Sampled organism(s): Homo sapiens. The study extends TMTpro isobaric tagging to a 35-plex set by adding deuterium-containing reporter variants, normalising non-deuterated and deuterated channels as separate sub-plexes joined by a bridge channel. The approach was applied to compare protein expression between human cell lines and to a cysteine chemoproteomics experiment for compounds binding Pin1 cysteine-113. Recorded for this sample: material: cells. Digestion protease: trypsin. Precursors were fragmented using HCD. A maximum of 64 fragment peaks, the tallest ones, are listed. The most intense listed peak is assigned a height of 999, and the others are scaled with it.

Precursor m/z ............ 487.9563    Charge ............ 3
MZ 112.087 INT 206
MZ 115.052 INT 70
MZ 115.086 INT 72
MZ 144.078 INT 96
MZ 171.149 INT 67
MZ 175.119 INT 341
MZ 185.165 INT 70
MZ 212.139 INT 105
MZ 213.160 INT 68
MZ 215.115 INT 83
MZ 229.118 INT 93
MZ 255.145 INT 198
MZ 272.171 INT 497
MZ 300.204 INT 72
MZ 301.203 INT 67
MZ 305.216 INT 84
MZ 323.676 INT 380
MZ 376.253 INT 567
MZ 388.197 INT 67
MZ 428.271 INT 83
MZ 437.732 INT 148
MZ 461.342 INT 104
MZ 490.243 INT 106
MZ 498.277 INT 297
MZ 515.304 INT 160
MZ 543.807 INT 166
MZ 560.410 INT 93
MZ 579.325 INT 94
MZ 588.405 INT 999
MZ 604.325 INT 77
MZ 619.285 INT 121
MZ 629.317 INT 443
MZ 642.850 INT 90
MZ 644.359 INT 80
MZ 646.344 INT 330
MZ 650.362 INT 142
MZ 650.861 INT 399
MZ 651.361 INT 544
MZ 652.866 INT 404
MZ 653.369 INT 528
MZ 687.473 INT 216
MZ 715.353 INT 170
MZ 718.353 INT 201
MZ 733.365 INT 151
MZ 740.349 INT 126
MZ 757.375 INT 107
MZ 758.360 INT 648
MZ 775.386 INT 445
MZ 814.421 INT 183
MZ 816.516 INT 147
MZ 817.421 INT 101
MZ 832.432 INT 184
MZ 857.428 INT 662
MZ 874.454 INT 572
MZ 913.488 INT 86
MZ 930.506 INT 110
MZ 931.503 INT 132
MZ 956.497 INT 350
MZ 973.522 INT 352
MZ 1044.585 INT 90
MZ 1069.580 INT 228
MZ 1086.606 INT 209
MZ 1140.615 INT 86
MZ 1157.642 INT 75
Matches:
1. [TMTpro]-ALVVEMSRPR, probability 0.99
Calculated monoisotopic mass: 1460.8458 Da; Bonds covered: 9 of 9; Protein match: RNA-binding protein 14 (RBM14, Q96PK6); Protein positions: 65-74; Species: Homo sapiens; Precursor neutral mass: 1460.847 Da
Annotated peaks:
MZ 112.087 INT 206 "R-NH3 immonium"
MZ 115.052 INT 70 "n/a"
MZ 115.086 INT 72 "n/a"
MZ 144.078 INT 96 "n/a"
MZ 171.149 INT 67 "n/a"
MZ 175.119 INT 341 "y(1)+"
MZ 185.165 INT 70 "int LV-CO"
MZ 212.139 INT 105 "n/a"
MZ 213.160 INT 68 "int LV"
MZ 215.115 INT 83 "n/a"
MZ 229.118 INT 93 "int VE"
MZ 255.145 INT 198 "y(2)-NH3+"
MZ 272.171 INT 497 "y(2)+"
MZ 300.204 INT 72 "n/a"
MZ 301.203 INT 67 "n/a"
MZ 305.216 INT 84 "tag ion"
MZ 323.676 INT 380 "y(5)++"
MZ 376.253 INT 567 "b(1)+"
MZ 388.197 INT 67 "y(6)++"
MZ 428.271 INT 83 "y(3)+"
MZ 437.732 INT 148 "y(7)++"
MZ 461.342 INT 104 "a(2)+"
MZ 490.243 INT 106 "n/a"
MZ 498.277 INT 297 "y(4)-NH3+"
MZ 515.304 INT 160 "y(4)+"
MZ 543.807 INT 166 "y(9)++"
MZ 560.410 INT 93 "a(3)+"
MZ 579.325 INT 94 "n/a"
MZ 588.405 INT 999 "b(3)+"
MZ 604.325 INT 77 "n/a"
MZ 619.285 INT 121 "n/a"
MZ 629.317 INT 443 "y(5)-NH3+"
MZ 642.850 INT 90 "n/a"
MZ 644.359 INT 80 "n/a"
MZ 646.344 INT 330 "y(5)+"
MZ 650.362 INT 142 "n/a"
MZ 650.861 INT 399 "n/a"
MZ 651.361 INT 544 "n/a"
MZ 652.866 INT 404 "n/a"
MZ 653.369 INT 528 "n/a"
MZ 687.473 INT 216 "b(4)+"
MZ 715.353 INT 170 "n/a"
MZ 718.353 INT 201 "n/a"
MZ 733.365 INT 151 "n/a"
MZ 740.349 INT 126 "n/a"
MZ 757.375 INT 107 "y(6)-H2O+"
MZ 758.360 INT 648 "y(6)-NH3+"
MZ 775.386 INT 445 "y(6)+"
MZ 814.421 INT 183 "n/a"
MZ 816.516 INT 147 "b(5)+"
MZ 817.421 INT 101 "n/a"
MZ 832.432 INT 184 "n/a"
MZ 857.428 INT 662 "y(7)-NH3+"
MZ 874.454 INT 572 "y(7)+"
MZ 913.488 INT 86 "n/a"
MZ 930.506 INT 110 "n/a"
MZ 931.503 INT 132 "n/a"
MZ 956.497 INT 350 "y(8)-NH3+"
MZ 973.522 INT 352 "y(8)+"
MZ 1044.585 INT 90 "n/a"
MZ 1069.580 INT 228 "y(9)-NH3+"
MZ 1086.606 INT 209 "y(9)+"
MZ 1140.615 INT 86 "n/a"
MZ 1157.642 INT 75 "n/a"